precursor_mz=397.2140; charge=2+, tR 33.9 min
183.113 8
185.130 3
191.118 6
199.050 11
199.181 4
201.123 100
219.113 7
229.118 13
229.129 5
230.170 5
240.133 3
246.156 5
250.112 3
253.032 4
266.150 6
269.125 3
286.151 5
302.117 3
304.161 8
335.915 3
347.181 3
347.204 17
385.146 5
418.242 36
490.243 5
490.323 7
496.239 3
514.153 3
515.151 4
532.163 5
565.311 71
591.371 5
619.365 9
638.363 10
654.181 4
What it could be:
1. DLFATAR	0.95
PTMs: none
Calculated mass: 792.4130 Da
Precursor mass error: +0.6 ppm
Backbone bonds with an ion: 4 of 6
Source protein: Mitochondrial respiratory chain complexes assembly protein rca1-like protein (CTHT_0029080, G0S820)
Species: Chaetomium thermophilum
Order not shown by the fragments: D1-L2, A6-R7
Annotated peaks:
183.113 8 unassigned
185.130 3 unassigned
191.118 6 internal FA-CO
199.050 11 unassigned
199.181 4 unassigned
201.123 100 a2
219.113 7 internal FA
229.118 13 b2
229.129 5 y2-NH3
230.170 5 unassigned
240.133 3 unassigned
246.156 5 y2
250.112 3 unassigned
253.032 4 unassigned
266.150 6 unassigned
269.125 3 unassigned
286.151 5 unassigned
302.117 3 unassigned
304.161 8 unassigned
335.915 3 unassigned
347.181 3 unassigned
347.204 17 y3
385.146 5 unassigned
418.242 36 y4
490.243 5 unassigned
490.323 7 unassigned
496.239 3 unassigned
514.153 3 unassigned
515.151 4 unassigned
532.163 5 unassigned
565.311 71 y5
591.371 5 unassigned
619.365 9 unassigned
638.363 10 unassigned
654.181 4 unassigned

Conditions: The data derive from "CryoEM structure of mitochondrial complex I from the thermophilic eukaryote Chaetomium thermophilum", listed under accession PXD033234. This one is from Thermochaetoides thermophila. Sample conditions: material: purified mitochondrial complex I. Proteolytic enzyme: trypsin. Precursors were fragmented using HCD; instrument: Orbitrap Fusion Lumos.